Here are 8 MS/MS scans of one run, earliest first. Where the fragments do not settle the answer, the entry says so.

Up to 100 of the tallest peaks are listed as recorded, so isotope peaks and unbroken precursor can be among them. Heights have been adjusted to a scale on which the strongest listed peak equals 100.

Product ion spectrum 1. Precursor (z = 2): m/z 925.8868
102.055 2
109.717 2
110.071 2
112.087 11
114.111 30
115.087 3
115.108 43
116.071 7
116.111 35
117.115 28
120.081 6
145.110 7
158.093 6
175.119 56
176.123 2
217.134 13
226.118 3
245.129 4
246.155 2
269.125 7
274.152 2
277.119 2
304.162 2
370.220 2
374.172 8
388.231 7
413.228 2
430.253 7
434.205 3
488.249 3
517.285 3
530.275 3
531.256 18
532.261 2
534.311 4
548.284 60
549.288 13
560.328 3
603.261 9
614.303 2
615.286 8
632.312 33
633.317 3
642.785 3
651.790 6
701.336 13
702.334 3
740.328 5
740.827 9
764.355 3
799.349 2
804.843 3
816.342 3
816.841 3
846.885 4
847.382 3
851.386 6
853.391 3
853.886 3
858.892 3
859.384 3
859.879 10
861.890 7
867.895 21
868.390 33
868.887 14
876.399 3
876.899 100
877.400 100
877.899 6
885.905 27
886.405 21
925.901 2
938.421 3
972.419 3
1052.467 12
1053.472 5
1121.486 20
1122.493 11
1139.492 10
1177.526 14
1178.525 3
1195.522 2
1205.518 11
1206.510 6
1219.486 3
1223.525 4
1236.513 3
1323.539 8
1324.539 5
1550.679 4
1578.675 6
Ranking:
* [+144.1021]-ERSDS[+79.9663]GGSSSEPFER 99%
Peak annotations:
m/z 102.055: immonium E
m/z 112.087: immonium R-NH3
m/z 114.111: reporter
m/z 115.108: reporter
m/z 116.111: reporter
m/z 117.115: reporter
m/z 120.081: immonium F
m/z 145.110: tag ion
m/z 158.093: y_1-NH3
m/z 175.119: y_1
m/z 176.123: y_1 isotope
m/z 217.134: internal PF-CO
m/z 245.129: internal PF
m/z 246.155: a_1
m/z 274.152: b_1
m/z 277.119: internal FE
m/z 304.162: y_2
m/z 374.172: internal EPF
m/z 413.228: b_2-NH3
m/z 430.253: b_2
m/z 434.205: y_3-NH3
m/z 517.285: b_3
m/z 530.275: y_4-H2O
m/z 531.256: y_4-NH3
m/z 532.261: y_4-NH3 isotope
m/z 548.284: y_4
m/z 549.288: y_4 isotope
m/z 603.261: b_11-H3PO4++
m/z 614.303: b_4-H2O
m/z 615.286: b_4-NH3
m/z 632.312: b_4
m/z 633.317: b_4 isotope
m/z 651.790: b_12-H3PO4++
m/z 701.336: b_5-H3PO4
m/z 702.334: b_5-H3PO4 isotope
m/z 740.328: y_14-H3PO4++
m/z 740.827: y_14-H3PO4++ isotope
m/z 764.355: y_6
m/z 851.386: y_7
m/z 876.899: prec-H3PO4++
m/z 877.400: prec-H3PO4++ isotope
m/z 877.899: prec-H3PO4++ 2nd isotope
m/z 938.421: y_8
m/z 1052.467: y_10
m/z 1053.472: y_10 isotope
m/z 1121.486: y_11-H3PO4
m/z 1122.493: y_11-H3PO4 isotope
m/z 1205.518: b_11-H3PO4
m/z 1206.510: b_11-H3PO4 isotope
m/z 1236.513: y_12-H3PO4
m/z 1323.539: y_13-H3PO4
m/z 1324.539: y_13-H3PO4 isotope
m/z 1578.675: b_14-H3PO4

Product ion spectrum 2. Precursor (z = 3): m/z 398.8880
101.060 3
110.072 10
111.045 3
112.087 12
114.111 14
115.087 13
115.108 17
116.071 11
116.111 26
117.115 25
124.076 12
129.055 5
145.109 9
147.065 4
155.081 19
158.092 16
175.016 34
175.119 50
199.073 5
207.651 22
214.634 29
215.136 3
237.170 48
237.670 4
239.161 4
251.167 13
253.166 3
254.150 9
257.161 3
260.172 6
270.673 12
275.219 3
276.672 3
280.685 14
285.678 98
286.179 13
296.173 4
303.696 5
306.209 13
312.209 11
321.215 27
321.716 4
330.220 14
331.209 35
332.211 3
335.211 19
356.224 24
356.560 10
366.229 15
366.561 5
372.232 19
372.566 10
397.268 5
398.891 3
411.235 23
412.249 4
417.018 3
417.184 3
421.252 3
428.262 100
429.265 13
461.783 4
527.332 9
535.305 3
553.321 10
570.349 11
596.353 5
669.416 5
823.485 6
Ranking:
* [+144.1021]-LRSS[+79.9663]VPGVR 95%
Peak annotations:
m/z 112.087: immonium R-NH3
m/z 114.111: reporter
m/z 115.108: reporter
m/z 116.111: reporter
m/z 117.115: reporter
m/z 145.109: tag ion
m/z 155.081: internal PG
m/z 158.092: y_1-NH3
m/z 175.119: y_1
m/z 207.651: b_2++
m/z 214.634: y_4++
m/z 215.136: y_4++ isotope
m/z 251.167: b_3++
m/z 254.150: internal VPG
m/z 257.161: y_2-NH3
m/z 285.678: b_4-H3PO4++
m/z 286.179: b_4-H3PO4++ isotope
m/z 331.209: y_3
m/z 332.211: y_3 isotope
m/z 335.211: b_5-H3PO4++
m/z 366.229: prec-H3PO4+++
m/z 366.561: prec-H3PO4+++ isotope
m/z 397.268: b_2-NH3
m/z 398.891: prec+++
m/z 411.235: y_4-NH3
m/z 412.249: b_7-H3PO4++
m/z 428.262: y_4
m/z 429.265: y_4 isotope
m/z 461.783: b_8-H3PO4++
m/z 527.332: y_5
m/z 570.349: b_4-H3PO4
m/z 596.353: y_6-H3PO4
m/z 669.416: b_5-H3PO4
m/z 823.485: b_7-H3PO4

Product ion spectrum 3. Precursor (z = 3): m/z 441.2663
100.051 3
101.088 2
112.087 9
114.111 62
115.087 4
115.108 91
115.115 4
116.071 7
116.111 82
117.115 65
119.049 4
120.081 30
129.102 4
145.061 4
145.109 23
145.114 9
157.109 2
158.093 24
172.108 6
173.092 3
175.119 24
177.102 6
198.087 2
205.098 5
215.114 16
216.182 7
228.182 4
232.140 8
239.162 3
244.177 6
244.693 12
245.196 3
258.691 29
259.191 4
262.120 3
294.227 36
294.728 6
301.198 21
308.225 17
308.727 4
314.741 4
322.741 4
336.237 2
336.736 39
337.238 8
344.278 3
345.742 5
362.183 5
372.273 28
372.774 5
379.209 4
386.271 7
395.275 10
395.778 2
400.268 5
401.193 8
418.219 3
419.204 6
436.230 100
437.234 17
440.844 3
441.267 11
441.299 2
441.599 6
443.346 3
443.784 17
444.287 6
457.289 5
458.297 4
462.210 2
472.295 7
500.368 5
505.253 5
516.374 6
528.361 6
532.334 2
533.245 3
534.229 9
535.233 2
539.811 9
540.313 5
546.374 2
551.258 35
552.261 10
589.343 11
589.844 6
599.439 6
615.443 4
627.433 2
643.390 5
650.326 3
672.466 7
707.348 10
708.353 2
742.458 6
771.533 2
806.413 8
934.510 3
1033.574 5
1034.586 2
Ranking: unknown

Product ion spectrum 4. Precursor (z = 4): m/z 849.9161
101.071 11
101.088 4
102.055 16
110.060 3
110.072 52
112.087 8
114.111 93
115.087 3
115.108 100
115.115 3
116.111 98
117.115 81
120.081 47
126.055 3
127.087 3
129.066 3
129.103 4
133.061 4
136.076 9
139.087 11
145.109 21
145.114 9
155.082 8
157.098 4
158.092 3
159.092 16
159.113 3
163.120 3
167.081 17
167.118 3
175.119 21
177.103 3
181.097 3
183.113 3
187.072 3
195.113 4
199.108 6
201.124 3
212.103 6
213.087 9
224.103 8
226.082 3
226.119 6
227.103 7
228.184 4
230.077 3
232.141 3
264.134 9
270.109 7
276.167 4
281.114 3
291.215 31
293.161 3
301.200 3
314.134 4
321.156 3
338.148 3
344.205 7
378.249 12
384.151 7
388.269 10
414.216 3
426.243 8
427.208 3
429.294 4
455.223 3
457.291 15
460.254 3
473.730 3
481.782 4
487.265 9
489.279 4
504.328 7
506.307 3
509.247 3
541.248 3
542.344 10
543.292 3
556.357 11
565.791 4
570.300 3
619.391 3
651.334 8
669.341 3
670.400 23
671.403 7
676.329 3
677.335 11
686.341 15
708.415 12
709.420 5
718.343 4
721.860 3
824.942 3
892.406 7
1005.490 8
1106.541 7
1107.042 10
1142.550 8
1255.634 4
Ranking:
* [+144.1021]-AAGLVNPGS[+79.9663]PPPPTQQNQYIHISSSPQSSGR 85%
Peak annotations:
m/z 101.071: immonium Q
m/z 110.072: immonium H
m/z 112.087: immonium R-NH3
m/z 114.111: reporter
m/z 115.108: reporter
m/z 115.115: reporter
m/z 116.111: reporter
m/z 117.115: reporter
m/z 136.076: immonium Y
m/z 145.109: tag ion
m/z 158.092: y_1-NH3
m/z 175.119: y_1
m/z 232.141: y_2
m/z 344.205: b_3
m/z 414.216: internal YIH
m/z 429.294: a_4
m/z 455.223: internal PTQQ
m/z 457.291: b_4
m/z 556.357: b_5
m/z 670.400: b_6
m/z 671.403: b_6 isotope
m/z 718.343: y_7
m/z 892.406: y_9
m/z 1005.490: y_10
m/z 1106.541: y_20++
m/z 1107.042: y_20++ isotope
m/z 1142.550: y_11
m/z 1255.634: y_12

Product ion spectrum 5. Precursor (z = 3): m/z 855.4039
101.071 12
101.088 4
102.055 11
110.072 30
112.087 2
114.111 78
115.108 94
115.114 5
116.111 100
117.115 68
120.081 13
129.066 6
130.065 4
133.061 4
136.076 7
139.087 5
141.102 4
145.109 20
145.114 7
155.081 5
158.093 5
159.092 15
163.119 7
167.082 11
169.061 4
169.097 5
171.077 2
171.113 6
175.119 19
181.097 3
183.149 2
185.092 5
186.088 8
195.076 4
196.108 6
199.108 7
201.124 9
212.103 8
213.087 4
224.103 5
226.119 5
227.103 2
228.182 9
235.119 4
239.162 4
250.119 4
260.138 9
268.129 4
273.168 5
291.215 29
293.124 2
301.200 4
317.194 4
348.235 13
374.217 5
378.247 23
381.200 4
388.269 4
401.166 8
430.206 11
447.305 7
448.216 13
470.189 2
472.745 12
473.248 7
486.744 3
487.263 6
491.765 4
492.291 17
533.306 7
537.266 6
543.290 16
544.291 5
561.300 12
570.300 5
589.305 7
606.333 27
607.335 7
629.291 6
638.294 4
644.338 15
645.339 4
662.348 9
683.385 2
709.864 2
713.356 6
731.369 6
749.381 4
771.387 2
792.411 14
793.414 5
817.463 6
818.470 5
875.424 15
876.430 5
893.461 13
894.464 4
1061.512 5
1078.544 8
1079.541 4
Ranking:
* [+144.1021]-DTSLTSGS[+79.9663]PTSDLGQTWNNSK[+144.1021] 90%
Peak annotations:
m/z 101.071: immonium Q
m/z 114.111: reporter
m/z 115.108: reporter
m/z 115.114: reporter
m/z 116.111: reporter
m/z 117.115: reporter
m/z 145.109: tag ion
m/z 159.092: immonium W
m/z 260.138: b_1
m/z 291.215: y_1
m/z 378.247: y_2
m/z 401.166: internal PTSD
m/z 430.206: b_3-H2O
m/z 448.216: b_3
m/z 492.291: y_3
m/z 533.306: a_4
m/z 543.290: b_4-H2O
m/z 544.291: b_4-H2O isotope
m/z 561.300: b_4
m/z 589.305: y_4-NH3
m/z 606.333: y_4
m/z 607.335: y_4 isotope
m/z 644.338: b_5-H2O
m/z 645.339: b_5-H2O isotope
m/z 662.348: b_5
m/z 731.369: b_6-H2O
m/z 749.381: b_6
m/z 792.411: y_5
m/z 793.414: y_5 isotope
m/z 875.424: b_8-H3PO4
m/z 876.430: b_8-H3PO4 isotope
m/z 893.461: y_6
m/z 894.464: y_6 isotope
m/z 1061.512: y_8-NH3
m/z 1078.544: y_8
m/z 1079.541: y_8 isotope

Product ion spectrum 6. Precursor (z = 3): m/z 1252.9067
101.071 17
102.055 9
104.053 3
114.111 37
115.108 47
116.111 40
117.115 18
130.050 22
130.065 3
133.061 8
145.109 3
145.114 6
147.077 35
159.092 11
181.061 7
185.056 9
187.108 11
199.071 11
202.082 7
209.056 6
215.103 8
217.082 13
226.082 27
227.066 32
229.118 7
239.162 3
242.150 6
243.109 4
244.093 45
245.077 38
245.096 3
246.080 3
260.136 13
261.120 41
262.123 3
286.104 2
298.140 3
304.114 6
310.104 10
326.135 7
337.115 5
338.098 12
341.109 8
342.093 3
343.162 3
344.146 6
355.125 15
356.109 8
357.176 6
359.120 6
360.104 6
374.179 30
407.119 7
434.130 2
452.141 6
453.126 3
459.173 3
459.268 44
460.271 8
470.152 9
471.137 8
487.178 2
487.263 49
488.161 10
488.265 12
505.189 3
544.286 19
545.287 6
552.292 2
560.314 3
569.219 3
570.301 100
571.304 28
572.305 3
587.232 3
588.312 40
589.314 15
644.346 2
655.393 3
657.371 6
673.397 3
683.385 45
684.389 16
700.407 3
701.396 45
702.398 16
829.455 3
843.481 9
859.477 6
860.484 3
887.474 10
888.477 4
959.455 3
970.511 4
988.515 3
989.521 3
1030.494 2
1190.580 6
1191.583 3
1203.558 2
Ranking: unknown
Several fragments fit a peptide of similar m/z: [+144.1021]-DNLTLWTSDM[+15.9949]QGDGEEQNK[+144.1021]EALQDVEDENQ [z=3] - y_1 147.077, y_2 261.120, b_2 374.179, b_3 487.263, y_4 505.189, b_4 588.312, b_5 701.396, b_6 887.474, b_7 988.515, b_9 1190.580

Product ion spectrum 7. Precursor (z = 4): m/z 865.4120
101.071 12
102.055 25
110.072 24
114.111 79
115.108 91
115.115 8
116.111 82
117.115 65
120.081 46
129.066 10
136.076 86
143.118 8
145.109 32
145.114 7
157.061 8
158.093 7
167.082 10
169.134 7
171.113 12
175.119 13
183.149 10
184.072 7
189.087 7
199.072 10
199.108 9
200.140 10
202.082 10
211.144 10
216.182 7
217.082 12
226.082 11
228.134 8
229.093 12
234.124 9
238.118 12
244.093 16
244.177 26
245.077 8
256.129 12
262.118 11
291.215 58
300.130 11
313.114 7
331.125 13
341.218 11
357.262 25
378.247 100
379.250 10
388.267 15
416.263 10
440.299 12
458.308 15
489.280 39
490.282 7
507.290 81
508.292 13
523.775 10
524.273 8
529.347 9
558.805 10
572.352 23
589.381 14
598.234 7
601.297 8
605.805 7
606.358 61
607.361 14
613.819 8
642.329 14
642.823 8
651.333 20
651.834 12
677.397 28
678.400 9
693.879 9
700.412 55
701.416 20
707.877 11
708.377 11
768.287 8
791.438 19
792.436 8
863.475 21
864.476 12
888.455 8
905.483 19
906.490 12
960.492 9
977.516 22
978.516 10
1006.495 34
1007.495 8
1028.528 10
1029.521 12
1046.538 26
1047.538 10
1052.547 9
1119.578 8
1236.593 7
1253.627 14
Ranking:
* [+144.1021]-VITNQYNS[+79.9663]PTGLYSSENISNFNNAVESK[+144.1021] 99%
Peak annotations:
m/z 101.071: immonium Q
m/z 102.055: immonium E
m/z 114.111: reporter
m/z 115.108: reporter
m/z 115.115: reporter
m/z 116.111: reporter
m/z 117.115: reporter
m/z 120.081: immonium F
m/z 136.076: immonium Y
m/z 143.118: internal GL-CO
m/z 145.109: tag ion
m/z 171.113: internal GL
m/z 184.072: internal SN-H2O
m/z 189.087: internal SE-CO
m/z 199.072: internal SE-H2O
m/z 199.108: internal PT
m/z 200.140: internal NI-CO
m/z 202.082: internal SN
m/z 216.182: a_1
m/z 217.082: internal SE
m/z 226.082: internal EN-H2O
m/z 228.134: internal NI
m/z 229.093: internal NN
m/z 234.124: internal NF-CO
m/z 238.118: internal PTG-H2O
m/z 244.093: internal EN
m/z 244.177: b_1
m/z 256.129: internal PTG
m/z 262.118: internal NF
m/z 291.215: y_1
m/z 300.130: internal NNA
m/z 313.114: internal SEN-H2O
m/z 331.125: internal SEN
m/z 357.262: b_2
m/z 378.247: y_2
m/z 379.250: y_2 isotope
m/z 440.299: b_3-H2O
m/z 458.308: b_3
m/z 489.280: y_3-H2O
m/z 490.282: y_3-H2O isotope
m/z 507.290: y_3
m/z 508.292: y_3 isotope
m/z 572.352: b_4
m/z 606.358: y_4
m/z 607.361: y_4 isotope
m/z 677.397: y_5
m/z 678.400: y_5 isotope
m/z 700.412: b_5
m/z 701.416: b_5 isotope
m/z 791.438: y_6
m/z 792.436: y_6 isotope
m/z 863.475: b_6
m/z 864.476: b_6 isotope
m/z 888.455: y_7-NH3
m/z 905.483: y_7
m/z 906.490: y_7 isotope
m/z 960.492: b_7-NH3
m/z 977.516: b_7
m/z 978.516: b_7 isotope
m/z 1046.538: b_8-H3PO4
m/z 1047.538: b_8-H3PO4 isotope
m/z 1052.547: y_8
m/z 1236.593: y_10-NH3
m/z 1253.627: y_10

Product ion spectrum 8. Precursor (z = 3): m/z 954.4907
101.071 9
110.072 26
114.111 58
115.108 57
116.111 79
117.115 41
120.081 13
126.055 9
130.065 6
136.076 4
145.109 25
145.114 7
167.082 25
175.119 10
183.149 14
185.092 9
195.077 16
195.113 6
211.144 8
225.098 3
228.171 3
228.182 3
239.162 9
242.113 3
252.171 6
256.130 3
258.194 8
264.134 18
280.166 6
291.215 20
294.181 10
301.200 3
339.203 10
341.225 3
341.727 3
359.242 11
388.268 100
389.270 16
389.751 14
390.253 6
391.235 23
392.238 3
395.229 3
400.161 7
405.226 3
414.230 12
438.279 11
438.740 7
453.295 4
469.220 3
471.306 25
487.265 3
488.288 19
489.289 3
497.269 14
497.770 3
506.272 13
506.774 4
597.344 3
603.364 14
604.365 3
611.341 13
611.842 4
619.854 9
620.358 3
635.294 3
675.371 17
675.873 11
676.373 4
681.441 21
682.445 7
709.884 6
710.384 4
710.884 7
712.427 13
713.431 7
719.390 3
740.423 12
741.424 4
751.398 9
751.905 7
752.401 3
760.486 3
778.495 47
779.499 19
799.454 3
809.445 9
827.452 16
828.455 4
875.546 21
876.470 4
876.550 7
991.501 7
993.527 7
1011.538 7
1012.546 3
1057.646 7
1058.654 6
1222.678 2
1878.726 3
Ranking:
* [+144.1021]-LTPFHSPSPLQS[+79.9663]TALSPPPLT[+79.9663]PK[+144.1021] 55%
* [+144.1021]-LTPFHSPSPLQSTALS[+79.9663]PPPLT[+79.9663]PK[+144.1021] 40%
The site of the modification is ambiguous.
Peak annotations, assuming the first:
m/z 101.071: immonium Q
m/z 110.072: immonium H
m/z 114.111: reporter
m/z 115.108: reporter
m/z 116.111: reporter
m/z 117.115: reporter
m/z 120.081: immonium F
m/z 145.109: tag ion
m/z 167.082: internal SP-H2O
m/z 183.149: internal PL-CO
m/z 185.092: internal SP
m/z 195.113: internal PP
m/z 211.144: internal PL
m/z 225.098: internal HS
m/z 258.194: b_1
m/z 291.215: y_1
m/z 339.203: internal PLQ
m/z 359.242: b_2
m/z 388.268: y_2
m/z 389.270: y_2 isotope
m/z 389.751: y_6-H3PO4++
m/z 390.253: y_6-H3PO4++ isotope
m/z 395.229: internal PSPL
m/z 405.226: b_6-H2O++
m/z 414.230: b_6++
m/z 438.279: b_3-H2O
m/z 438.740: y_6++
m/z 469.220: internal PFHS
m/z 471.306: y_3-H3PO4
m/z 487.265: y_7++
m/z 497.269: b_8-H2O++
m/z 497.770: b_8-H2O++ isotope
m/z 506.272: b_8++
m/z 506.774: b_8++ isotope
m/z 603.364: b_4
m/z 604.365: b_4 isotope
m/z 611.341: b_10++
m/z 611.842: b_10++ isotope
m/z 675.371: b_11++
m/z 675.873: b_11++ isotope
m/z 676.373: b_11++ 2nd isotope
m/z 681.441: y_5-H3PO4
m/z 682.445: y_5-H3PO4 isotope
m/z 709.884: b_12-H3PO4++
m/z 710.384: b_12-H3PO4++ isotope
m/z 712.427: a_5
m/z 713.431: a_5 isotope
m/z 740.423: b_5
m/z 741.424: b_5 isotope
m/z 778.495: y_6-H3PO4
m/z 779.499: y_6-H3PO4 isotope
m/z 799.454: a_6
m/z 809.445: b_6-H2O
m/z 827.452: b_6
m/z 828.455: b_6 isotope
m/z 875.546: y_7-H3PO4
m/z 876.470: y_6
m/z 876.550: y_7-H3PO4 isotope
m/z 993.527: b_8-H2O
m/z 1011.538: b_8
m/z 1012.546: b_8 isotope

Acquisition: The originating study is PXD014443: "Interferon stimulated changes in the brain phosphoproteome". The sample was sourced from Mus musculus. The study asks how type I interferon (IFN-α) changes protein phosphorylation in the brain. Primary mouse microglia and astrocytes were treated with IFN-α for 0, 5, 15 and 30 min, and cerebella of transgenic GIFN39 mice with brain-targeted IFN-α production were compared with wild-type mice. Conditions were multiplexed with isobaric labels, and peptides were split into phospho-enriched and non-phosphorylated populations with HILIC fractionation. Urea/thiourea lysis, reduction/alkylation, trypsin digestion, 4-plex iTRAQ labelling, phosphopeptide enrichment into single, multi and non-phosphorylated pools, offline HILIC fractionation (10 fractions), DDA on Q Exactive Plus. Digestion enzyme: trypsin.